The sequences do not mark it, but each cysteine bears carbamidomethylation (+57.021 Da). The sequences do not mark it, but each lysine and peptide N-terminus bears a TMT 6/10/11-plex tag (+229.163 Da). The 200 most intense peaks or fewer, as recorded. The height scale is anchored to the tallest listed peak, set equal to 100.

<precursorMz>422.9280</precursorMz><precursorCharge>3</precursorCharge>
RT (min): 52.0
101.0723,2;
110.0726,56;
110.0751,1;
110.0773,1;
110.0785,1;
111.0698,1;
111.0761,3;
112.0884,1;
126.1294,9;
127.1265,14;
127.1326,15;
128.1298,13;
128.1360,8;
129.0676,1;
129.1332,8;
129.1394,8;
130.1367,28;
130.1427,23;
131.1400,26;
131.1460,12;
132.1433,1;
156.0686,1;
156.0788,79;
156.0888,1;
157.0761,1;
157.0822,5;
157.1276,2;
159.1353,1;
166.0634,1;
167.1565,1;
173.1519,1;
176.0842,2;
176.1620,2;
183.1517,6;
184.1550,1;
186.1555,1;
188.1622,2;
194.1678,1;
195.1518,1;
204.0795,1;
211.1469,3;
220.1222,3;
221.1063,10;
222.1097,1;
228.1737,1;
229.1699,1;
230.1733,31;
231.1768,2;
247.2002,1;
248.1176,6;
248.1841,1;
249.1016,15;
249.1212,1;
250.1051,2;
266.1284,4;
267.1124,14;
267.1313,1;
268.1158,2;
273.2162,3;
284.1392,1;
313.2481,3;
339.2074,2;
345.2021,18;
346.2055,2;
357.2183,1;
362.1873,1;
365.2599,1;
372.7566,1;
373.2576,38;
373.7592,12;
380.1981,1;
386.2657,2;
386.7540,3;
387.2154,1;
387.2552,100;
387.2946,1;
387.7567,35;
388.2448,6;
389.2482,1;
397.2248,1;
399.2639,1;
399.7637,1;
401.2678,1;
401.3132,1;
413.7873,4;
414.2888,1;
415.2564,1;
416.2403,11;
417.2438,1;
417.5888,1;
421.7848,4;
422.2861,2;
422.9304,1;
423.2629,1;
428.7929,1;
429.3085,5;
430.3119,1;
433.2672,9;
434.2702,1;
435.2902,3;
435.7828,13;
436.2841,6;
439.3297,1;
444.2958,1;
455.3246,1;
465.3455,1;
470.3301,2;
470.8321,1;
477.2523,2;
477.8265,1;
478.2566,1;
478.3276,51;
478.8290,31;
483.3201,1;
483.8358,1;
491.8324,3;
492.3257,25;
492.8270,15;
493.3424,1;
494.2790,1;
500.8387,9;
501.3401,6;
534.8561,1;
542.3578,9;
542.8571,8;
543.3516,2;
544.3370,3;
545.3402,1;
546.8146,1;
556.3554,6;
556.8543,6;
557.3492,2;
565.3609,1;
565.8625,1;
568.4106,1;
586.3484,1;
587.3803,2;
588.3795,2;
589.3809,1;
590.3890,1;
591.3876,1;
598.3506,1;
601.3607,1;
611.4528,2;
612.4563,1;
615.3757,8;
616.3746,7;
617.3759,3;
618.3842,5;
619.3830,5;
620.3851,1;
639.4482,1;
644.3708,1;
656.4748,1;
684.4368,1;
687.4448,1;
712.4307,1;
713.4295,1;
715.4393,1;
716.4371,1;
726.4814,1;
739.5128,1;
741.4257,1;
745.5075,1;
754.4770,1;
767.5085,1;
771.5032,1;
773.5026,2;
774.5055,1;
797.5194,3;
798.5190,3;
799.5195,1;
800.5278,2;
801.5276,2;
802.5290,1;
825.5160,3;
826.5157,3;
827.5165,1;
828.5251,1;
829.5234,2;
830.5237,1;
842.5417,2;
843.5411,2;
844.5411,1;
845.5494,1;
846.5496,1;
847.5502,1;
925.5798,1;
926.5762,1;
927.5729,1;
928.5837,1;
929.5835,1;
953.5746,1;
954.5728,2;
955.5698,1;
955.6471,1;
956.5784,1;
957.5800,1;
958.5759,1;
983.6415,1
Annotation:
mz,ion
156.0788,y1
284.1392,y2
397.2248,y3
494.2790,y4
345.2021,b1
416.2403,b2
773.5026,b3
387.2552,b3++
435.7828,b4++
983.6415,b5
492.3257,b5++
556.3554,b6++
266.1284,y2-H2O
267.1124,y2-NH3
380.1981,y3-NH3
477.2523,y4-NH3
483.3201,b5-H2O++
388.2448,a2
745.5075,a3
955.6471,a5
422.9304,precursor+++
183.1517,internal-PL-CO
211.1469,internal-PL
339.2074,internal-PLQ
401.3132,internal-AK-CO
429.3085,internal-AK
455.3246,internal-KP
568.4106,internal-KPL
639.4482,internal-AKPL
101.0723,imm Q
110.0726,imm H
230.1733,intact tag
126.1294,reporter
127.1265,reporter
127.1326,reporter
128.1298,reporter
128.1360,reporter
129.1332,reporter
129.1394,reporter
130.1367,reporter
130.1427,reporter
131.1400,reporter
131.1460,reporter
132.1433,reporter iso1
157.0822,y1 iso1
184.1550,internal-PL-CO iso1
231.1768,intact tag iso1
267.1313,y2-H2O iso1
268.1158,y2-NH3 iso1
346.2055,b1 iso1
387.7567,b3++ iso1
389.2482,a2 iso1
417.2438,b2 iso1
430.3119,internal-AK iso1
436.2841,b4++ iso1
478.2566,y4-NH3 iso1
492.8270,b5++ iso1
556.8543,b6++ iso1
774.5055,b3 iso1
Likeliest peptide: DAKPLQH
Certainty: 0.98
PTMs: only the fixed ones; Monoisotopic mass: 1265.7498 Da; Precursor mass error: +9.8 ppm; Matched intensity: 62%; Protein: Dihydropteroate synthase DHPS (Dhaf_2792, B8FX97); Residues: 23-29; Species: Desulfitobacterium hafniense; Neutral mass: 1265.762 Da; Peptide ends: one end was not made by the enzyme; Stretches of unproven order: none

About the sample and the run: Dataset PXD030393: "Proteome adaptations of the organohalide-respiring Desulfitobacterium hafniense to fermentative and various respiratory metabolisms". Sample from Desulfitobacterium hafniense DCB-2. Sample conditions: strain: DCB-2; material: cells; extract: OFF-Gel peptide fraction; fraction: 10. Digestion protease: trypsin. Instrument and fragmentation method: Orbitrap Fusion Lumos, HCD.